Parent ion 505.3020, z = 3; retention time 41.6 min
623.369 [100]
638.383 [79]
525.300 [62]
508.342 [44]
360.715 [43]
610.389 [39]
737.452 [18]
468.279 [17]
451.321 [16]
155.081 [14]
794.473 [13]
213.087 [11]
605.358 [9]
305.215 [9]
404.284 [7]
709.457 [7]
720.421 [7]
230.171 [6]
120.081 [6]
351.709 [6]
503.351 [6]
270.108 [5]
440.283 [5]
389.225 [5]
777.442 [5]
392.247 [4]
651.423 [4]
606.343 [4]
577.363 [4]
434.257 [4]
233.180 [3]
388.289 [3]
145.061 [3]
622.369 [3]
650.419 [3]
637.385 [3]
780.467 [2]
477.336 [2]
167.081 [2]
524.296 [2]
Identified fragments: 451.321 [y1 +K[TMTpro]], 508.342 [y2 +G], 623.369 [y3 +N[Deamidated]], 720.421 [y4 +P], 360.715 [y4++], 777.442 [y5 +G], 389.225 [y5++], 468.279 [b1 +[TMTpro]-Y], 525.300 [b2 +G], 638.383 [b3 +L], 737.452 [b4 +V], 794.473 [b5 +G], 605.358 [y3-H2O], 606.343 [y3-NH3], 440.283 [a1], 610.389 [a3], 709.457 [a4], 155.081 [GP internal], 213.087 [PN[Deamidated] internal], 270.108 [GPN[Deamidated] internal], 305.215 [cleaved tag]
Leading candidate: [TMTpro]-YGLVGPN[Deamidated]GK[TMTpro]
Confidence: 0.99
Other contenders: n/a
PTMs: a TMTpro tag on the N-terminus, deamidation on N7 and a TMTpro tag on K9
Elemental formula: C57[13C]14H114N12[15N]4O19
Matched intensity: 87%
Protein match: ATP-binding cassette sub-family F member 1 (ABCF1, Q8NE71)
Residues: 332-340
Neutral mass: 1512.884 Da

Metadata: Sample organism: Homo sapiens. Sample details: material: cells. Proteolysis: trypsin. Fragmentation was done with HCD.